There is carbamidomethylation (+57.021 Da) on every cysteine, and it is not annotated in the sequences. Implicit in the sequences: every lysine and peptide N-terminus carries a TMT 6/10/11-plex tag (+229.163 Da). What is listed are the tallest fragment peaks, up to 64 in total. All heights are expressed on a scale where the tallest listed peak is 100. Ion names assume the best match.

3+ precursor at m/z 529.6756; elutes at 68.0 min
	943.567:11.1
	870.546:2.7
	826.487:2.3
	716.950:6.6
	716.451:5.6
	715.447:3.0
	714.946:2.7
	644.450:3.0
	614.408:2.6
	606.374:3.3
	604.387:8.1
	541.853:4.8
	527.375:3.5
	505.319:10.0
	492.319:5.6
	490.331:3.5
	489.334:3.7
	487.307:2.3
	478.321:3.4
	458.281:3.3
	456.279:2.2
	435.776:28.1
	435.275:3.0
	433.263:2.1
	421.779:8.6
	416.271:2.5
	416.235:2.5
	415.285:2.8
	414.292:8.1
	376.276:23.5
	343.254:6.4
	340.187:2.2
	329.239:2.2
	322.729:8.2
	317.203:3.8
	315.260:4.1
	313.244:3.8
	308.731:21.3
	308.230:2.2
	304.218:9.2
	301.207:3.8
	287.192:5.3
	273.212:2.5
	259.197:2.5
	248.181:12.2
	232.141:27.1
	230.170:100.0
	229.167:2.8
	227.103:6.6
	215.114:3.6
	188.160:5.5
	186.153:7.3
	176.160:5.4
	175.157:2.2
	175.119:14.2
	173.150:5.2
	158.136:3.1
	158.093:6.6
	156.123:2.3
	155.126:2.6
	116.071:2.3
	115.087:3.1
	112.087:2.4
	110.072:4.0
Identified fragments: 376.276 y1, 505.319 y2, 604.387 y3, 943.567 y6, 287.192 b1, 644.450 b2, 322.729 b2^2, 870.546 b4, 435.776 b4^2, 492.319 b5^2, 541.853 b6^2, 606.374 b7^2, 487.307 y2-18, 259.197 a1, 340.187 PEI internal, 230.170 tag ion
Rank 1: GKPEIVEK
Certainty: 0.99
Mods: only the fixed ones | Elemental formula: C64[13C]12H130N13[15N]3O19 | Explained intensity: 47% | Bond coverage: 6 of 7 | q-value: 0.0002 | Source protein: Uncharacterized protein (EMIHUDRAFT_349242, R1E2F8) | Observed mass: 1586.005 Da | Order not fixed by the main ion series: P3-E4

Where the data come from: Taxonomy: Emiliania huxleyi. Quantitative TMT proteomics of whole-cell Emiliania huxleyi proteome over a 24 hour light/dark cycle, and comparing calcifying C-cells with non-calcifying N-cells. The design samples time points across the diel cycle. The peptides come from proteins digested with trypsin. Acquisition details: instrument Q Exactive HF, fragmentation HCD.